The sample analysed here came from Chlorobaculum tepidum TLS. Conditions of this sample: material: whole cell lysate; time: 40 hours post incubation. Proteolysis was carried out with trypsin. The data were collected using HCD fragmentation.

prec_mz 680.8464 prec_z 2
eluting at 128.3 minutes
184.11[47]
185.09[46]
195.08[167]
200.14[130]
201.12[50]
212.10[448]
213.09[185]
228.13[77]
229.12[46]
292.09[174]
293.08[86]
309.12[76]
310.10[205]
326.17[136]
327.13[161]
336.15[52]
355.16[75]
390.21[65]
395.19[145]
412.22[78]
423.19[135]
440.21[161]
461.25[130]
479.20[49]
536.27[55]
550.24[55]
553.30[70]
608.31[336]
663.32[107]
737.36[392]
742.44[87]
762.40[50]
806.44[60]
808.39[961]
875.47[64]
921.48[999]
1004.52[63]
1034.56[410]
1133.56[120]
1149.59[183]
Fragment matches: 390.21 is y3 +TNR; 461.25 is y4 +A; 608.31 is y5 +F; 737.36 is y6 +E; 808.39 is y7 +A; 921.48 is y8 +L; 1034.56 is y9 +I; 1149.59 is y10 +D; 212.10 is b2 +NP; 327.13 is b3 +D; 440.21 is b4 +I; 553.30 is b5 +L; 195.08 is b2-NH3; 309.12 is b3-H2O; 310.10 is b3-NH3; 423.19 is b4-NH3; 536.27 is b5-NH3; 184.11 is a2; 412.22 is a4; 185.09 is internal PD-CO; 201.12 is internal DI-CO; 213.09 is internal PD; 229.12 is internal DI; 326.17 is internal PDI
Sequences that fit:
1. NPDILAEFATNR, 99%
PTMs: none
Monoisotopic mass: 1359.6783 Da
Protein: Coenzyme A biosynthesis bifunctional protein CoaBC (dfp, Q8KFW3)
Residues: 310-321
Measured neutral mass: 1359.678 Da
Stretches of unproven order: N1-P2, T10-R12